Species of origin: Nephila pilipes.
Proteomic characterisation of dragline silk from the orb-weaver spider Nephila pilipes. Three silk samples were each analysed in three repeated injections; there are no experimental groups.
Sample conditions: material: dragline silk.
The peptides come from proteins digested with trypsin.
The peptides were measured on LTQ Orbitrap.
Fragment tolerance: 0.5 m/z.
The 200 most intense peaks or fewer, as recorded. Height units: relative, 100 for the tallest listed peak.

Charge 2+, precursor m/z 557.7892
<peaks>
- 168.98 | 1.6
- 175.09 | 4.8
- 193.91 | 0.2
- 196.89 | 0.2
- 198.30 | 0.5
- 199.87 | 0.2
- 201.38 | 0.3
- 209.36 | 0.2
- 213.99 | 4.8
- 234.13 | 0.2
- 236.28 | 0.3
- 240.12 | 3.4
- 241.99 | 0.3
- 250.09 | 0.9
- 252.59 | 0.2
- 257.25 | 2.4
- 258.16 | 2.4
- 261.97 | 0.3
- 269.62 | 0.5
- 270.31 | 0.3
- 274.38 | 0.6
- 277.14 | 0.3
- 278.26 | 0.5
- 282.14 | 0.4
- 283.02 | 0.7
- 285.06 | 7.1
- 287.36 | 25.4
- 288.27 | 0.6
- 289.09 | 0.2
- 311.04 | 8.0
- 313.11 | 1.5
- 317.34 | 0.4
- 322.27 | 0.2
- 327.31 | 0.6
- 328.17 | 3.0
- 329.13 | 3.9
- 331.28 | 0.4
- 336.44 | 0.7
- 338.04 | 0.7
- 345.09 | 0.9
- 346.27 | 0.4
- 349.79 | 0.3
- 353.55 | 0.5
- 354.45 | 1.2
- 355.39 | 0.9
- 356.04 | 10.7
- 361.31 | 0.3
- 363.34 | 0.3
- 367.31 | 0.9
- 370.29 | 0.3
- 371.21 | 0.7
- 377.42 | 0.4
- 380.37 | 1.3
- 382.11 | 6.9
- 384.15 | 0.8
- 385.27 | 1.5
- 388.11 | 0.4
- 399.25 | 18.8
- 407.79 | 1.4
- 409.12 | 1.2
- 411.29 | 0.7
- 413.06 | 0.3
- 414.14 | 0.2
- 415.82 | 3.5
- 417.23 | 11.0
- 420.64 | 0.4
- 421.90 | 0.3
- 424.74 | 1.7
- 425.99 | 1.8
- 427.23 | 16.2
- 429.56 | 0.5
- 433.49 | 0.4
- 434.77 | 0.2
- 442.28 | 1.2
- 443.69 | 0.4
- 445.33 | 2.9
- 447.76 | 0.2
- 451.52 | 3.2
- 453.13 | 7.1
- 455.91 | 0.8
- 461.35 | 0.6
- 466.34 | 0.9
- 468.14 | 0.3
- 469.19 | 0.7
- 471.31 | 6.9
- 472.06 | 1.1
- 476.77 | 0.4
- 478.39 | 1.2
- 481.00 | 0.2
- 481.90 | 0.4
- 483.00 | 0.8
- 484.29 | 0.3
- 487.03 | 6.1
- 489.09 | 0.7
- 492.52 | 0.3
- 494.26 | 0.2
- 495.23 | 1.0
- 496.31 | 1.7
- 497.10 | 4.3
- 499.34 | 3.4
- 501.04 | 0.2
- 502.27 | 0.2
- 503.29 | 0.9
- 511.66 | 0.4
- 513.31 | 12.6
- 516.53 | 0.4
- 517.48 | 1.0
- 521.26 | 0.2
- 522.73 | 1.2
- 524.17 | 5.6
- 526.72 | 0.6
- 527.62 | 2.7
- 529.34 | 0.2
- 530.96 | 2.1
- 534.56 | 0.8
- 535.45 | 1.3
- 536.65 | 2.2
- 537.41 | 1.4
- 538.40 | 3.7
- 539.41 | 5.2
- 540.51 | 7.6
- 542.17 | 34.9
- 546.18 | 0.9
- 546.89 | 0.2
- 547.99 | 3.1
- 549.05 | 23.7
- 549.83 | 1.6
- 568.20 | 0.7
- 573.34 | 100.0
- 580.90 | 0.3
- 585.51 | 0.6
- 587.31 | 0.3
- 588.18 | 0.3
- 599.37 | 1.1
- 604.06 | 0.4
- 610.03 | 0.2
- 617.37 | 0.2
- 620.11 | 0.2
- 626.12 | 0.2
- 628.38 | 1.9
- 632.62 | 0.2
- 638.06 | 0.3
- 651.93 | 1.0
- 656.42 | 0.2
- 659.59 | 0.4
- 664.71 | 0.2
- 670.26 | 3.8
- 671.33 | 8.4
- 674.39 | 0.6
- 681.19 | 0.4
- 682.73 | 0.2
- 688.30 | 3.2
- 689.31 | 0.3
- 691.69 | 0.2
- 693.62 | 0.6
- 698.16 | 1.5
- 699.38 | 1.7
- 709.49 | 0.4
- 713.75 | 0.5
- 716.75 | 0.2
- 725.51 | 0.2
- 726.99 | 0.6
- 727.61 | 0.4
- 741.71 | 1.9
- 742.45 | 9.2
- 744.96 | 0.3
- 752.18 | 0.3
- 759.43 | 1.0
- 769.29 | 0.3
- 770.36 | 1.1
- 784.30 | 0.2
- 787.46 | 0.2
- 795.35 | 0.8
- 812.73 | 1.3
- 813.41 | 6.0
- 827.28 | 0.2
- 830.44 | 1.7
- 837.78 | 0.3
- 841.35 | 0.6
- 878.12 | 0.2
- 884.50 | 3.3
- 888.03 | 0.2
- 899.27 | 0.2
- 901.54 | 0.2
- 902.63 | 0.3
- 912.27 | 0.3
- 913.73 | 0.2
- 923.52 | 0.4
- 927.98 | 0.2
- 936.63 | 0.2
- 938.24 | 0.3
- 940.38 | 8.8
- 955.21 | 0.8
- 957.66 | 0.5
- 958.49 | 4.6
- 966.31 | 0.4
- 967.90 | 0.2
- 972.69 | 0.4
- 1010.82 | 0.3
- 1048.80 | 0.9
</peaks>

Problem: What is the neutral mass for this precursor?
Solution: M = (m/z − 1.00728) × 2 = 1113.564 Da.

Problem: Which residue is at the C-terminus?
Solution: R, arginine.

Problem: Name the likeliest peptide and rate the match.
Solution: AAAAAADGAGGRR (99%)

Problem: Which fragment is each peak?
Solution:
573.34	y6
542.17	b7
287.36	y6²⁺
549.05	p-H2O²⁺
399.25	a6
427.23	b6 or y4-H2O
513.31	y12-H2O²⁺
356.04	b5
940.38	b12
671.33	y7-NH3
285.06	b4
813.41	y9-NH3
524.17	b7-H2O
213.99	b3
175.09	y1
415.82	y9²⁺
688.30	y7
328.17	a5
445.33	y4
689.31	y7 isotope

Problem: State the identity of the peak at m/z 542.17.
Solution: Ion b7 is the peak at m/z 542.17: the first 7 residues (AAAAAAD), charge 1+.